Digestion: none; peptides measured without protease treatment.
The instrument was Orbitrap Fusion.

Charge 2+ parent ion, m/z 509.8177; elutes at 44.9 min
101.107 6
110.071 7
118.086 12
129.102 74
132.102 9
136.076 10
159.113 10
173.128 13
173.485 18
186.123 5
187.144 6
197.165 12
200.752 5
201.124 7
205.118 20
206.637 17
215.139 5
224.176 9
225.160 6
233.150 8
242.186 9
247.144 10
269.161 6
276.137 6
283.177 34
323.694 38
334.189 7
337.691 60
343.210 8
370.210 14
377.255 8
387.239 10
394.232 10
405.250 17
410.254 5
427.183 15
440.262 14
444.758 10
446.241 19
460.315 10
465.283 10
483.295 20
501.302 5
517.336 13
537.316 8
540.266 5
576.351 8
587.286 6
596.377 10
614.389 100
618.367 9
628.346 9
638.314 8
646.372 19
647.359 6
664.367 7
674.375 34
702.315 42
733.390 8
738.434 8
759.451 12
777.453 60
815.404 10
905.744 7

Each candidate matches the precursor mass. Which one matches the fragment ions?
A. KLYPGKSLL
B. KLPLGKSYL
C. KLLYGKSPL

A, sequence KLYPGKSLL.

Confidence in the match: confident, 99%
Fragment assignments:
101.107 → a1
132.102 → y1
136.076 → immonium Y
224.176 → b2-H2O
225.160 → b2-NH3
242.186 → b2
283.177 → internal PGK
370.210 → internal PGKS
377.255 → a3
387.239 → b3-H2O
405.250 → b3
446.241 → internal YPGK
460.315 → y4
483.295 → internal PGKSL
501.302 → prec-NH3^2+
517.336 → y5
596.377 → y6-H2O
614.389 → y6
777.453 → y7